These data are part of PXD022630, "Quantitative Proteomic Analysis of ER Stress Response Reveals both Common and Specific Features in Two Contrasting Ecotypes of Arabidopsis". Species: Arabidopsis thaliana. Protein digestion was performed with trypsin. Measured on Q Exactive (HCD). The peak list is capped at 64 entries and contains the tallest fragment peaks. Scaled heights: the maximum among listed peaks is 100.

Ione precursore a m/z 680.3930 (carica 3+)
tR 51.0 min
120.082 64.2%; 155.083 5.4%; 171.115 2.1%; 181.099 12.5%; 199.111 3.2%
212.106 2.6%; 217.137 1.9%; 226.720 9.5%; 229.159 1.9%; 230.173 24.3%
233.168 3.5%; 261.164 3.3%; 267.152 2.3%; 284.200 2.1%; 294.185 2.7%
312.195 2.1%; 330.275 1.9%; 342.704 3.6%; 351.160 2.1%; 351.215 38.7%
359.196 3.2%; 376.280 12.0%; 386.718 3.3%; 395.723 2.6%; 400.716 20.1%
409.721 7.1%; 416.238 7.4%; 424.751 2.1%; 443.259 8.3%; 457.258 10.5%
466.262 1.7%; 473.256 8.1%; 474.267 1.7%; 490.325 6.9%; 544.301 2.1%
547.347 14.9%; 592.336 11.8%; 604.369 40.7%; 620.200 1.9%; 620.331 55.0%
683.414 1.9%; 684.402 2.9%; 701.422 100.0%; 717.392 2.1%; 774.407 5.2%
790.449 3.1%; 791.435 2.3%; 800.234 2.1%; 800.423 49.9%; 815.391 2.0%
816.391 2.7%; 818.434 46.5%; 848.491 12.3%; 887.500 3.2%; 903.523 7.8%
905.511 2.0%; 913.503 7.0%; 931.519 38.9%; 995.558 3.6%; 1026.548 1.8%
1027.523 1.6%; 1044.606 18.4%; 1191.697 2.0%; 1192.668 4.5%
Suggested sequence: [TMT6plex]-ADGFPTILFFPGGNK[TMT6plex]
Match probability: 99%
PTMs: a TMT 6/10/11-plex tag on the N-terminus and a TMT 6/10/11-plex tag on K15
Error: +13.6 ppm
Bond coverage: 13 of 14
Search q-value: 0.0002
From protein: Protein disulfide isomerase-like 1-3 (PDIL1-3, Q8VX13)
Protein positions: 507-521
Protein's organism: Arabidopsis thaliana
Measured neutral mass: 2038.157 Da
Residues whose order the peaks leave open: A1-D2
Peak annotations:
120.082 64.2% imm F; 155.083 5.4% internal-PG; 171.115 2.1% internal-PT-CO; 181.099 12.5% internal-PT-H2O; 199.111 3.2% internal-PT
212.106 2.6% internal-PGG; 217.137 1.9% ?; 226.720 9.5% ?; 229.159 1.9% ?; 230.173 24.3% tag ion
233.168 3.5% internal-LF-CO; 261.164 3.3% internal-LF; 267.152 2.3% ?; 284.200 2.1% ?; 294.185 2.7% internal-PTI-H2O
312.195 2.1% internal-PTI; 330.275 1.9% ?; 342.704 3.6% y5-NH3++; 351.160 2.1% ?; 351.215 38.7% y5++
359.196 3.2% ?; 376.280 12.0% y1; 386.718 3.3% ?; 395.723 2.6% ?; 400.716 20.1% ?
409.721 7.1% ?; 416.238 7.4% b2; 424.751 2.1% y6++; 443.259 8.3% ?; 457.258 10.5% ?
466.262 1.7% ?; 473.256 8.1% b3; 474.267 1.7% b3 M+1; 490.325 6.9% y2; 544.301 2.1% ?
547.347 14.9% y3; 592.336 11.8% a4; 604.369 40.7% y4; 620.200 1.9% ?; 620.331 55.0% b4
683.414 1.9% ?; 684.402 2.9% y5-NH3; 701.422 100.0% y5; 717.392 2.1% b5; 774.407 5.2% ?
790.449 3.1% a6; 791.435 2.3% ?; 800.234 2.1% ?; 800.423 49.9% b6-H2O; 815.391 2.0% ?
816.391 2.7% ?; 818.434 46.5% b6; 848.491 12.3% y6; 887.500 3.2% ?; 903.523 7.8% a7
905.511 2.0% ?; 913.503 7.0% b7-H2O; 931.519 38.9% b7; 995.558 3.6% y7; 1026.548 1.8% ?
1027.523 1.6% ?; 1044.606 18.4% b8; 1191.697 2.0% ?; 1192.668 4.5% ?